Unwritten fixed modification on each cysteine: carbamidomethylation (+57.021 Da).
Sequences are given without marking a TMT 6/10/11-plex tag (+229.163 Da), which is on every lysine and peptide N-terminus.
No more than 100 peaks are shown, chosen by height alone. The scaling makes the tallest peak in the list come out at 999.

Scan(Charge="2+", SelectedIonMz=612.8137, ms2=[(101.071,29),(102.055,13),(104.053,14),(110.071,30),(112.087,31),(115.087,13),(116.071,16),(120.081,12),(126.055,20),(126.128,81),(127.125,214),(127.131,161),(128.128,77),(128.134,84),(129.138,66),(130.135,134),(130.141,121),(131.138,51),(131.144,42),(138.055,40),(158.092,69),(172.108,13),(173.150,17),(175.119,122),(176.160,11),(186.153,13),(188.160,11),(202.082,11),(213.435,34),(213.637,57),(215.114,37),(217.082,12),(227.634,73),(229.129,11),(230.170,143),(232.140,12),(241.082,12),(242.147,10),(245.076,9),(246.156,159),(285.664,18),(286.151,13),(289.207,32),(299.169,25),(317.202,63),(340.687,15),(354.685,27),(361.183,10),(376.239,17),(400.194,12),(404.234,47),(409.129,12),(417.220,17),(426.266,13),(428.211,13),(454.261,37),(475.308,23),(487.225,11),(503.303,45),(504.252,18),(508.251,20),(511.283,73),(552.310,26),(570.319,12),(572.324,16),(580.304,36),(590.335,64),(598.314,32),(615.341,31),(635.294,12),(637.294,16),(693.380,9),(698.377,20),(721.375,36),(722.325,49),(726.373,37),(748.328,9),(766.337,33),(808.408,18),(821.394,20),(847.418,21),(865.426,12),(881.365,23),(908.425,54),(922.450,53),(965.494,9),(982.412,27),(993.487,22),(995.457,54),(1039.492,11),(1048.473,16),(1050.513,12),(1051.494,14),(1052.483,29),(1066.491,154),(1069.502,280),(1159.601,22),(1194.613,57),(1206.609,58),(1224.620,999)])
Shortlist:
1) SSVSMSGGAGR: 0.99
Chemical formula: C45[13C]4H86N15[15N]O18S
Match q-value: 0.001
Protein match: Keratin, type II cytoskeletal 4 (KRT4, P19013)
Observed mass: 1223.613 Da
Specificity: one end was not made by the enzyme
Order taken from the database: none
Fragment ions:
mz,ion
104.053,imm M
112.087,imm R-NH3
126.128,tag reporter
127.125,tag reporter
127.131,tag reporter
128.128,tag reporter
128.134,tag reporter
129.138,tag reporter
130.135,tag reporter
130.141,tag reporter
131.138,tag reporter
131.144,tag reporter
158.092,y1-NH3
175.119,y1
202.082,internal-SGG
215.114,y2-NH3
230.170,whole tag
232.140,y2
286.151,y3-NH3
289.207,a1
317.202,b1
376.239,a2
400.194,y5-NH3
404.234,b2
417.220,y5
475.308,a3
487.225,y6-NH3
503.303,b3
504.252,y6
572.324,b4-H2O
590.335,b4
635.294,y7
693.380,a5
721.375,b5
722.325,y8
808.408,b6
821.394,y9
847.418,b7-H2O
865.426,b7
908.425,y10
922.450,b8
965.494,a9
993.487,b9
1050.513,b10
1224.620,p

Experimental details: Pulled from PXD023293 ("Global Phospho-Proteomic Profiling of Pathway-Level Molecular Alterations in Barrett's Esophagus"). Source species: Homo sapiens. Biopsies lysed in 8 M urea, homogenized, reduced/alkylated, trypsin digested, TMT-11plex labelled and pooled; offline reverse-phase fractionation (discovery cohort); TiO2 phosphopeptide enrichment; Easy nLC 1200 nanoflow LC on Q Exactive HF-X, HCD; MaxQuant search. Sample conditions: material: esophageal biopsy; multiplexed: Barrett's esophagus, paired adjacent normal and non-Barrett's control biopsies. Protease for the digest: trypsin. Measurements were performed with Q Exactive HF-X as the instrument. The peak lists were processed by MaxQuant, which moves fragments of known charge to their 1+ m/z.